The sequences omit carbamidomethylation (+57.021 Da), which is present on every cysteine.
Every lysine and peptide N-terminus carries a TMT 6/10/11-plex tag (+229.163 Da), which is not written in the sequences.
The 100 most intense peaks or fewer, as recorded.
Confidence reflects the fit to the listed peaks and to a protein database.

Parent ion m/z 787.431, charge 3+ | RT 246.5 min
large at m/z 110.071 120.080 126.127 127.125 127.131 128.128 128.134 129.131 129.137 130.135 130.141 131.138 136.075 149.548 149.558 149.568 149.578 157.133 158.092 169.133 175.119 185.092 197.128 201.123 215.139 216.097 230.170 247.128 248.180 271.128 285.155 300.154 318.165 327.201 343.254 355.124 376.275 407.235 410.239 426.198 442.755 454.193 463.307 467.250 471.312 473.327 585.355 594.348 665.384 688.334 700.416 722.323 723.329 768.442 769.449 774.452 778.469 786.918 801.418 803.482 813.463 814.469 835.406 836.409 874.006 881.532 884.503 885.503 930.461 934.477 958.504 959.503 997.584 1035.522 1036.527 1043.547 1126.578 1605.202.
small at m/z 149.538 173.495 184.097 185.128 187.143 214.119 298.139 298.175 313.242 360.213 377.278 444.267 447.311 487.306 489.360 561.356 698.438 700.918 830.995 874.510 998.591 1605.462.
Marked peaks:
mz,ion
175.119,y1 +R
722.323,y6
835.406,y7 +L
934.477,y8 +V
1035.522,y9 +T
343.254,b1 +L
471.312,b2 +Q
585.355,b3 +N
698.438,b4 +L
813.463,b5 +D
884.503,b6 +A
997.584,b7 +L
158.092,y1-NH3
300.154,int LDA
230.170,tag ion
126.127,reporter ion
127.125,reporter ion
127.131,reporter ion
128.128,reporter ion
128.134,reporter ion
129.131,reporter ion
129.137,reporter ion
130.135,reporter ion
130.141,reporter ion
131.138,reporter ion
723.329,y6 13C
814.469,b5 13C
836.409,y7 13C
885.503,b6 13C
998.591,b7 13C
1036.527,y9 13C
Rank 1: LQNLDALTNLTVLSMQSNR
How sure: high
Molecular formula: C97[13C]4H175N28[15N]O33S; Share of listed intensity explained: 47%; Bonds covered: 12 of 18; Precursor neutral mass: 2359.271 Da

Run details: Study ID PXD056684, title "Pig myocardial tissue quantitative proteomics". In terms of species, the sample is from Sus scrofa domesticus. Sample details: strain: Large White; material: myocardial tissue. The enzyme used for digestion was trypsin. Fragment spectra were generated by HCD and measured on Orbitrap Fusion.